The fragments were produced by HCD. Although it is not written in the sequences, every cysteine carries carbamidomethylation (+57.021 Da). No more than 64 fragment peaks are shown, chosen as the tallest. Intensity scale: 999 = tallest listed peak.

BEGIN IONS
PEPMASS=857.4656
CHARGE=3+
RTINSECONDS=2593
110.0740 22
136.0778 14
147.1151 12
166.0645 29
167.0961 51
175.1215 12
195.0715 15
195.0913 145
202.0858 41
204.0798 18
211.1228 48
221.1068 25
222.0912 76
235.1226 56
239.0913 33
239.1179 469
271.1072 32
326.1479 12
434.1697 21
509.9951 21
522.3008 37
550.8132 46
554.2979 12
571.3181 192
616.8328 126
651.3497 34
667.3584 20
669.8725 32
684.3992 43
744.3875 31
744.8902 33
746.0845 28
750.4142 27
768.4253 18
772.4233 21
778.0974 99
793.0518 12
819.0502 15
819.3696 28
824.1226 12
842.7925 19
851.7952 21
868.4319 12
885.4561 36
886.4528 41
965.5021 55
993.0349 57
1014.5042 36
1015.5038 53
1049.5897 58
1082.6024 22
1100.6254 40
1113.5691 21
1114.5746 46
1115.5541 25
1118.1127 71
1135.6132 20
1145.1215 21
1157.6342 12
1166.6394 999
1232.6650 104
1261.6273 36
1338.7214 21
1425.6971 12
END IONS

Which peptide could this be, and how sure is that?
THPHLLRPGEVTPGLSQVEYALR
Match confidence: 99%

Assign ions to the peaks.
175.1215 = y1, 522.3008 = y4, 651.3497 = y5, 750.4142 = y6, 965.5021 = y8, 1135.6132 = y10, 1232.6650 = y11, 616.8328 = y11²⁺, 667.3584 = y12²⁺, 993.0349 = y18²⁺, 1049.5897 = y19²⁺, 1118.1127 = y20²⁺, 1166.6394 = y21²⁺, 778.0974 = y21³⁺, 239.1179 = b2, 1338.7214 = b12, 669.8725 = b12²⁺, 772.4233 = y14-H2O²⁺, 1157.6342 = y21-H2O²⁺, 221.1068 = b2-H2O, 211.1228 = a2, 851.7952 = prec-NH3³⁺, 110.0740 = H immonium, 136.0778 = Y immonium